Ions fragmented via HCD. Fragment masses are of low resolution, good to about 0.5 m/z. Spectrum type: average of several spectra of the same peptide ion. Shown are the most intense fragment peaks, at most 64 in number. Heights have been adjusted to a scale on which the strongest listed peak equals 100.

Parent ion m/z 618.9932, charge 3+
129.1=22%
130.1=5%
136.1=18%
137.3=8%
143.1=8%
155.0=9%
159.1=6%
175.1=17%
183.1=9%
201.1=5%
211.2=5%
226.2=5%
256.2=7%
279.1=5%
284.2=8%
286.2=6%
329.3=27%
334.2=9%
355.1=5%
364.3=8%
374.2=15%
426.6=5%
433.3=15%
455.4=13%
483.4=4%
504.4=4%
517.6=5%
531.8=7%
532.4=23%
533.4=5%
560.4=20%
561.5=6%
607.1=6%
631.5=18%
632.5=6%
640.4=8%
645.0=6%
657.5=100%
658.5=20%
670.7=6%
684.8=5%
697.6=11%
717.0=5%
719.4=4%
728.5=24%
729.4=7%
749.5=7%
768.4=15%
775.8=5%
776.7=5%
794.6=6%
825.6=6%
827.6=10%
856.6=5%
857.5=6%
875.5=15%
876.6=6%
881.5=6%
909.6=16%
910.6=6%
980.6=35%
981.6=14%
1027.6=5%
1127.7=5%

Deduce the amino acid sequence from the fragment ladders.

The neutral mass is 1853.958 Da for the 3+ precursor at m/z 618.9932.

The y series is read from the C-terminus and starts from water plus a proton (19.018):
y1 175.1: +156.1 = R
y3 374.2: +199.1 = a gap (could be A + K/Q, in either order)
y4 560.4: +186.2 = W
y5 657.5: +97.1 = P
y6 728.5: +71.0 = A
y7 875.5: +147.0 = F
What remains between the final y ion and the whole peptide (MH+)? 979.5 = unidentified residues

From the N-terminus, the b series, with one proton (1.007) as its origin:
b ion 334.2: +333.2 = a gap (could be F + W, or M(+15.99) + W, in either order)
b ion 433.3: +99.1 = V
b ion 532.4: +99.1 = V
b ion 631.5: +99.1 = V
b ion 794.6: +163.1 = Y
b ion 909.6: +115.0 = D
b ion 980.6: +71.0 = A
b ion 1127.7: +147.1 = F

Putting the steps together: [333.2 Da]VVVYDAFAPW[199.1 Da]R. This is not a full sequence.

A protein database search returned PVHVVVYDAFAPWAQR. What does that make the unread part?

Gap 333.2 -> PVH (333.180)
Gap 199.1 -> AQ (199.096)
Peptide mass: 1853.958 Da (calculated).

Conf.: almost certain, 99%
Fragment annotation: y1 175.1 | y3 374.2 | y4 560.4 | y5 657.5 | y5^2 329.3 | y6 728.5 | y7 875.5 | b3 334.2 | b4 433.3 | b5 532.4 | b6 631.5 | b7 794.6 | b8 909.6 | b8^2 455.4 | b9 980.6 | b10 1127.7 | y2-NH3 286.2 | y5-NH3 640.4 | y7-H2O 857.5 | a5 504.4 | imm. Y 136.1 | imm. W 159.1 | b5 M+1 533.4 | y4 M+1 561.5 | b6 M+1 632.5 | y5 M+1 658.5 | y6 M+1 729.4 | y7 M+1 876.6 | b8 M+1 910.6 | b9 M+1 981.6